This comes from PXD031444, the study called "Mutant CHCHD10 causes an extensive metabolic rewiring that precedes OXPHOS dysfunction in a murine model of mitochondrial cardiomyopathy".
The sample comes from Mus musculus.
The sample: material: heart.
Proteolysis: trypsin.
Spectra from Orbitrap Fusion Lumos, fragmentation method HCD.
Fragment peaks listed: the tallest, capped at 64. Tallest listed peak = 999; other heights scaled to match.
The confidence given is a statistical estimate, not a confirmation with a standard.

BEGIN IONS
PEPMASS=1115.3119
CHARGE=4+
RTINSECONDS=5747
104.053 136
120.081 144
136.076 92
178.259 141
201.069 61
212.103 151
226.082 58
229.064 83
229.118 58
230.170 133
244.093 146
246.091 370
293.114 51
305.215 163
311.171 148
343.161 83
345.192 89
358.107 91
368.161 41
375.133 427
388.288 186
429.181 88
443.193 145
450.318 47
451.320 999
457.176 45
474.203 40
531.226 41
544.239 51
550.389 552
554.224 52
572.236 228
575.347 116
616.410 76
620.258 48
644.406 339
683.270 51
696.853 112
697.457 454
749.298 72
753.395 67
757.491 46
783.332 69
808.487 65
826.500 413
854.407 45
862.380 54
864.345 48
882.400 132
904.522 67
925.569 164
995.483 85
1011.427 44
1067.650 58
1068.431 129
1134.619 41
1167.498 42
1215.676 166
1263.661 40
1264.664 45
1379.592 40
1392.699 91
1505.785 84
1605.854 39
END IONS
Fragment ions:
- y1, 451.320
- y2, 550.389
- y3, 697.457
- y4, 826.500
- y5, 925.569
- y15 2+, 1215.676
- b2, 246.091
- b3, 375.133
- b4, 474.203
- b5, 531.226
- y4-H2O, 808.487
- y7-H2O 2+, 575.347
- b2-NH3, 229.064
- b3-NH3, 358.107
- b4-NH3, 457.176
- int(PN), 212.103
- int(NE-H2O), 226.082
- int(EV), 229.118
- int(NE), 244.093
- int(YE), 293.114
- int(PNV), 311.171
- int(NEV), 343.161
- int(GFY), 368.161
- int(PYTEE), 620.258
- int(PNK[+304.2071]), 644.406
- int(PYTEEE), 749.298
- int(IPNK[+304.2071]), 757.491
- int(PNK[+304.2071]PY), 904.522
- imm(M), 104.053
- imm(F), 120.081
- imm(Y), 136.076
- whole tag, 305.215
Best hit: MNEVGFYEPFM[+15.9949]DEPNVIPNK[+304.2071]PYTEEELVEFVK[+304.2071]
Est. probability: 70%
Alternative assignments: MNEVGFYEPFMDEP[+15.9949]NVIPNK[+304.2071]PYTEEELVEFVK[+304.2071] (confidence 10%); MNEVGFYEP[+15.9949]FMDEPNVIPNK[+304.2071]PYTEEELVEFVK[+304.2071] (confidence 10%)
Same sequence; the site is what is uncertain.
Protein's organism: Mus musculus; Measured neutral mass: 4457.218 Da